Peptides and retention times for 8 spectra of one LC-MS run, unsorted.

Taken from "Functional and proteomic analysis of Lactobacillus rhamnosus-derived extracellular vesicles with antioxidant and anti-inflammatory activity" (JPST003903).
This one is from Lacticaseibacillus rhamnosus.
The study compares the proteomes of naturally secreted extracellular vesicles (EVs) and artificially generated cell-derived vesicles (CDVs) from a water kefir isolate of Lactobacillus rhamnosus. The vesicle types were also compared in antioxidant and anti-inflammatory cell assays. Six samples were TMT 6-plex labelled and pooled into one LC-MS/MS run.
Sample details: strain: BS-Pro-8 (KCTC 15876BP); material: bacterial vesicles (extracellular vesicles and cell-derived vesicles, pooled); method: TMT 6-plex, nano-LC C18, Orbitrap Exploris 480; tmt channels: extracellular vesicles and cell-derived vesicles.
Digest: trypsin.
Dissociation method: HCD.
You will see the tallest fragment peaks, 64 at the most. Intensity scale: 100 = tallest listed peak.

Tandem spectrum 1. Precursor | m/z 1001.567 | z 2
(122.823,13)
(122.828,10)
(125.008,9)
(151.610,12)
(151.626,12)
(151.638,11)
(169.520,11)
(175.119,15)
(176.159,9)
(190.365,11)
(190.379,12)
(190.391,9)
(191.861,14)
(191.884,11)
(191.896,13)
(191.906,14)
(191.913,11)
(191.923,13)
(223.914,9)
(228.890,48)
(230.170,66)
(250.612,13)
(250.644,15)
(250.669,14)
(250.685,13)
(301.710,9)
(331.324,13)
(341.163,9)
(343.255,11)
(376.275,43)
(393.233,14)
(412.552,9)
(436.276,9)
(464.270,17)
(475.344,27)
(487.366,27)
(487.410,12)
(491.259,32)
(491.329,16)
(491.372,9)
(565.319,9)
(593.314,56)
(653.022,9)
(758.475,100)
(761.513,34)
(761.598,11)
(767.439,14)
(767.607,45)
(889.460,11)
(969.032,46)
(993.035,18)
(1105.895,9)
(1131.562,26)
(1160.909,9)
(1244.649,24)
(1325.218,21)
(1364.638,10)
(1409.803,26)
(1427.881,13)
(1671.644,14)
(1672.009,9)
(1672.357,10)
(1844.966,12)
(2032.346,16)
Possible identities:
1) (tmt)-YAEPQAQNIPWVK(tmt): 99%
Marked peaks:
mz,ion
376.275,y1
475.344,y2
758.475,y4
1409.803,y10
393.233,b1
464.270,b2
593.314,b3
889.460,b6
1131.562,b8
1244.649,b9
436.276,a2
565.319,a3
230.170,whole tag
RT: 114.7 min

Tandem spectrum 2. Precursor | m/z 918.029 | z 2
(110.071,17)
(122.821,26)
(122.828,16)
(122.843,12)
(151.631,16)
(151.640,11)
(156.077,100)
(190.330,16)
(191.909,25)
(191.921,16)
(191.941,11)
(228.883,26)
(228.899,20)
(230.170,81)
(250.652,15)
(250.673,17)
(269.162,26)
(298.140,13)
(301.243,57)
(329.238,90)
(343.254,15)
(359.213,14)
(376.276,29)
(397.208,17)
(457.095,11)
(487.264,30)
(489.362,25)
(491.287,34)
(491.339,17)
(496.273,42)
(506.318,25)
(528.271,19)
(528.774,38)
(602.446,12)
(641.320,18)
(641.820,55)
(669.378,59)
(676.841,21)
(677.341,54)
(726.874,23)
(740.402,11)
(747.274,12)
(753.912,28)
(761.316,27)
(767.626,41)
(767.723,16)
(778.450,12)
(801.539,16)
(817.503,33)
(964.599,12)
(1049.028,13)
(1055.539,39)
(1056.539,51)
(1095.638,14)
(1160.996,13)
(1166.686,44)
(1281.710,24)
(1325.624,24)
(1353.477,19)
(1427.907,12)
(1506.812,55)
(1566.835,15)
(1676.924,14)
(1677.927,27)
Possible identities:
1) (tmt)-VPQN(deam)AMYAQILK(tmt): 98%
Marked peaks:
mz,ion
376.276,y1
489.362,y2
602.446,y3
801.539,y5
964.599,y6
1095.638,y7
1166.686,y8
1281.710,y9
1506.812,y11
753.912,y11++
329.238,b1
669.378,b4
740.402,b5
301.243,a1
230.170,whole tag
RT: 125.1 min

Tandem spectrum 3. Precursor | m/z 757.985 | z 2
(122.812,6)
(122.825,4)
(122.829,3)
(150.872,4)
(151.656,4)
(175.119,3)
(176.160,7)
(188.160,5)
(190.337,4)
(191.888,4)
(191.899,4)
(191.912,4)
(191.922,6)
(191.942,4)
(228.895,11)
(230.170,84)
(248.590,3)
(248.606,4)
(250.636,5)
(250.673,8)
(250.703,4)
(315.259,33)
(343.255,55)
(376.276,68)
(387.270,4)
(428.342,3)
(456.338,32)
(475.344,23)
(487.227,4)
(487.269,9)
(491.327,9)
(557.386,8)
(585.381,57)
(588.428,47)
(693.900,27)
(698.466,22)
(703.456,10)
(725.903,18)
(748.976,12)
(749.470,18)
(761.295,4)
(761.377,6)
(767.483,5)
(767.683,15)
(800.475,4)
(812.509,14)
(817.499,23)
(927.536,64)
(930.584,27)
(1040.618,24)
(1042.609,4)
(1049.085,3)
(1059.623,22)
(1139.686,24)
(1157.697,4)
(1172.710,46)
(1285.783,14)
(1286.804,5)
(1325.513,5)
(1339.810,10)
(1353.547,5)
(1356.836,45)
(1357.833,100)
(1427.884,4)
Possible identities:
1) (tmt)-ILELNDLVK(tmt): 99%
Marked peaks:
mz,ion
376.276,y1
475.344,y2
588.428,y3
703.456,y4
817.499,y5
930.584,y6
1059.623,y7
1172.710,y8
343.255,b1
456.338,b2
585.381,b3
698.466,b4
812.509,b5
927.536,b6
1040.618,b7
1139.686,b8
800.475,y5-NH3
1042.609,y7-NH3
315.259,a1
428.342,a2
557.386,a3
748.976,parent-H2O++
749.470,parent-NH3++
230.170,whole tag
RT: 139.2 min

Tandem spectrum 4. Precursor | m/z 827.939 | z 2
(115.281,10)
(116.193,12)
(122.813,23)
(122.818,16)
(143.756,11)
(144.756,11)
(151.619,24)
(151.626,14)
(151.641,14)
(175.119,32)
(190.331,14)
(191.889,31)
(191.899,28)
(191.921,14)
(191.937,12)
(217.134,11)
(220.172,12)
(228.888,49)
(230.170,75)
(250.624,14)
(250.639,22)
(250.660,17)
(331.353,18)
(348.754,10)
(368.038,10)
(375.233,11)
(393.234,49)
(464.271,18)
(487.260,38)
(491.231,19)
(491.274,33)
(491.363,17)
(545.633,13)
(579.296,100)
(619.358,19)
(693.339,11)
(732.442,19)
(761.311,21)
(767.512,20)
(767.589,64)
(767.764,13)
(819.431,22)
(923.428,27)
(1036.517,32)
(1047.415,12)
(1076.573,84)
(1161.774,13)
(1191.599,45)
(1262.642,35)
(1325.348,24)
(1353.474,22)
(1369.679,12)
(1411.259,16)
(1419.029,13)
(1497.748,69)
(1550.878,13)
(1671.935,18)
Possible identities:
1) (tmt)-YAN(deam)NTELPFLSR: 99%
Marked peaks:
mz,ion
175.119,y1
375.233,y3
619.358,y5
732.442,y6
1076.573,y9
1191.599,y10
1262.642,y11
393.234,b1
464.271,b2
579.296,b3
693.339,b4
923.428,b6
1036.517,b7
819.431,parent-NH3++
230.170,whole tag
RT: 124.1 min

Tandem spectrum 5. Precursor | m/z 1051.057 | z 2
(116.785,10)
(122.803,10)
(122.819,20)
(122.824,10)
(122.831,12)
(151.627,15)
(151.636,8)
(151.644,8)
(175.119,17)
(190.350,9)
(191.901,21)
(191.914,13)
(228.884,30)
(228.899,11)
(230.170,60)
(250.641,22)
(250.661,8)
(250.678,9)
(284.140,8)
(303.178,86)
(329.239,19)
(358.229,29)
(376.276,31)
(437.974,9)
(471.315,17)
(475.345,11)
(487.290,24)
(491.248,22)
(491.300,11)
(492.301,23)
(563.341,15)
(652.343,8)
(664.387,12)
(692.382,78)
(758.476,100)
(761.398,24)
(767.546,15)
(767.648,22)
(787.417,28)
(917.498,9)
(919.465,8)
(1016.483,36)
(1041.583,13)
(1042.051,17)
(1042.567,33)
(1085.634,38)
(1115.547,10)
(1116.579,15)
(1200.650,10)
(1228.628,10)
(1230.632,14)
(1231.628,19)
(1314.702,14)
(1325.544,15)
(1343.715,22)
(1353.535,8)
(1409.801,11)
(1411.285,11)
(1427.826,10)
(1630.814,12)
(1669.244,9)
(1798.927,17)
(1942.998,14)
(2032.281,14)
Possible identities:
1) (tmt)-QLSNDNN(deam)VISALAIDQR: 99%
Marked peaks:
mz,ion
175.119,y1
303.178,y2
1085.634,y10
1200.650,y11
1314.702,y12
1630.814,y15
358.229,b1
471.315,b2
787.417,b5
1016.483,b7
1115.547,b8
1228.628,b9
1798.927,b15
1042.051,parent-H2O++
230.170,whole tag
RT: 124.7 min

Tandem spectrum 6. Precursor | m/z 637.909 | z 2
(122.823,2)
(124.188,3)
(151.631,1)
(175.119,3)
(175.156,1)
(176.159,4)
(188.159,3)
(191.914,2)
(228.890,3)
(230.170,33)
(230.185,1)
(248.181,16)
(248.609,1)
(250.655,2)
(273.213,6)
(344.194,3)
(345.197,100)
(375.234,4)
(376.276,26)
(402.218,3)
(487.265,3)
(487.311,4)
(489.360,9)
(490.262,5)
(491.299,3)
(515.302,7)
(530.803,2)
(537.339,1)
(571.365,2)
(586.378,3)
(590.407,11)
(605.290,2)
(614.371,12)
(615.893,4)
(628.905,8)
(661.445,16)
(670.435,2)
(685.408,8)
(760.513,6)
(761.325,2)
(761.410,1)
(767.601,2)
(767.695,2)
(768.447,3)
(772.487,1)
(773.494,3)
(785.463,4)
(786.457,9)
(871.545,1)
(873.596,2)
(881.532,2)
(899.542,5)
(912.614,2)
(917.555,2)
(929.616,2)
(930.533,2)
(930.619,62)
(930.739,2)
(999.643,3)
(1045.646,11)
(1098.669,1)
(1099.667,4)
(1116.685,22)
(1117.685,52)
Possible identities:
1) (tmt)-N(deam)GLVATIK(tmt): 99%
Marked peaks:
mz,ion
376.276,y1
489.360,y2
590.407,y3
661.445,y4
760.513,y5
873.596,y6
930.619,y7
345.197,b1
402.218,b2
515.302,b3
614.371,b4
685.408,b5
786.457,b6
899.542,b7
912.614,y7-H2O
768.447,b6-H2O
881.532,b7-H2O
487.311,a3
586.378,a4
871.545,a7
628.905,parent-H2O++
230.170,whole tag
RT: 96.5 min

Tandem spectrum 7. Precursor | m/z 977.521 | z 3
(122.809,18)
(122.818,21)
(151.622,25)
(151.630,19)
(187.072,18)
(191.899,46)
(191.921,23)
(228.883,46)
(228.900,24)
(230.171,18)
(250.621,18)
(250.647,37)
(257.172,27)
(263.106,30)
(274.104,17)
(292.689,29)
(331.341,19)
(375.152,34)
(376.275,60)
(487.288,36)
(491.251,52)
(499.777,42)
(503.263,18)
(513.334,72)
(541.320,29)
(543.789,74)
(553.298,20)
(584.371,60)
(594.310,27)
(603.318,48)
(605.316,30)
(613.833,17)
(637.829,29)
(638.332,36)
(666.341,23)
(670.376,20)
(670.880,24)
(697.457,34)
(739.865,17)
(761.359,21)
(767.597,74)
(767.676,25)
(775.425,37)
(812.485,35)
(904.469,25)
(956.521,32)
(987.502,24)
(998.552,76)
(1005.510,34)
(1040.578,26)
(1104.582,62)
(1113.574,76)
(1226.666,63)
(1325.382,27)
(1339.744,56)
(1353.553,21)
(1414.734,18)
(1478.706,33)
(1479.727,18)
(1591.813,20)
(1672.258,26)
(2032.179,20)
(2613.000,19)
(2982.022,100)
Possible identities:
1) (tmt)-M(ox)IN(deam)GLETVTSGEILIDGEDIAHK(tmt): 98%
Marked peaks:
mz,ion
376.275,y1
513.334,y2
257.172,y2++
584.371,y3
292.689,y3++
697.457,y4
812.485,y5
998.552,y7
499.777,y7++
1113.574,y8
1226.666,y9
613.833,y9++
1339.744,y10
670.376,y10++
605.316,b3
775.425,b5
904.469,b6
1005.510,b7
1104.582,b8
1478.706,b12
1591.813,b13
541.320,b3-CH4SO
987.502,b7-H2O
1040.578,b8-CH4SO
1414.734,b12-CH4SO
187.072,internal GE
274.104,internal SGE
375.152,internal TSGE
230.171,whole tag
670.880,y10++ isotope
RT: 139.5 min

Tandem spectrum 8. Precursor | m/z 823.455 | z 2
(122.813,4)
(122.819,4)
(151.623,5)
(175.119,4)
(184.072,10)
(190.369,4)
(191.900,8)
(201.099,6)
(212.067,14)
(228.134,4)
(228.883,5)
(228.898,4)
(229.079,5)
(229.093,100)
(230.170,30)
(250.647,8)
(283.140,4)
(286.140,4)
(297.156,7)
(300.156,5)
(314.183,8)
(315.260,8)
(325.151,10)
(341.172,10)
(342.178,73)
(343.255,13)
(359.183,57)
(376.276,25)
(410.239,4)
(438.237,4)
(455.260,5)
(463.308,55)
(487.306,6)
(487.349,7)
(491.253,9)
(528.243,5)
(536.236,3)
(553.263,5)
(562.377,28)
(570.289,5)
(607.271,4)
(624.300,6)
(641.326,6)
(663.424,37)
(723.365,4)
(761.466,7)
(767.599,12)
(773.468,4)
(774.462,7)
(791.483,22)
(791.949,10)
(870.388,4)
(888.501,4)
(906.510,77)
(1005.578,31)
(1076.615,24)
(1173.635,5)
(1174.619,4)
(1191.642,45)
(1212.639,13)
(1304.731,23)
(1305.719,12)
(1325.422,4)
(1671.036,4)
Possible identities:
1) NNLLDAVDQTVSK(tmt): 99%
Marked peaks:
mz,ion
376.276,y1
463.308,y2
562.377,y3
663.424,y4
791.483,y5
906.510,y6
1005.578,y7
1076.615,y8
1191.642,y9
1304.731,y10
229.093,b2
342.178,b3
455.260,b4
570.289,b5
641.326,b6
773.468,y5-H2O
774.462,y5-NH3
888.501,y6-H2O
1173.635,y9-H2O
1174.619,y9-NH3
212.067,b2-NH3
325.151,b3-NH3
438.237,b4-NH3
553.263,b5-NH3
624.300,b6-NH3
723.365,b7-NH3
201.099,a2
314.183,a3
228.134,internal NL
286.140,internal DAV
300.156,internal LDA
230.170,whole tag
RT: 117.5 min